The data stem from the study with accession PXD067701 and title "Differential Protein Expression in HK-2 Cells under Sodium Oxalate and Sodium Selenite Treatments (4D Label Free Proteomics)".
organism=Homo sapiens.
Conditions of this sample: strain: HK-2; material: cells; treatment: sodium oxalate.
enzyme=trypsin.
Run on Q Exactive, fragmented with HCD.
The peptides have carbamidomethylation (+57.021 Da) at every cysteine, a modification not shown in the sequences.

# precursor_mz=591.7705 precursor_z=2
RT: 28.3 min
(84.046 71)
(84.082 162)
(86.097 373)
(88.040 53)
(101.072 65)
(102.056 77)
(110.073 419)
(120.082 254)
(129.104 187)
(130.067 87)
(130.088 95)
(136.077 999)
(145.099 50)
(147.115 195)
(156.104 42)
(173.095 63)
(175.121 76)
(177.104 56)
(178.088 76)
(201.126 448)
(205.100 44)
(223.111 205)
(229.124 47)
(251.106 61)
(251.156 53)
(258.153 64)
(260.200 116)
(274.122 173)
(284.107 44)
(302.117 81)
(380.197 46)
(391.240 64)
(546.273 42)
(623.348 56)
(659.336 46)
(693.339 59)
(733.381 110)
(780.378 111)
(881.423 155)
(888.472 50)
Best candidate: DWTSFNQER
Estimated probability: 90%
PTMs: none; Chemical formula: C51H71N15O18; Explained intensity: 23%; Cleavages seen: 5 of 8; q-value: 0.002; Taxon: Homo sapiens; Observed mass: 1181.526 Da; Cleavage: one end was not made by the enzyme; Order taken from the database: D1-W2, N6-E8
Fragment annotation:
y1 175.121
y4 546.273
y5 693.339
y6 780.378
y7 881.423
b2 302.117
b2-H2O 284.107
a1 88.040
a2 274.122
imm(E-H2O) 84.046
imm(Q) 101.072
imm(E) 102.056
imm(F) 120.082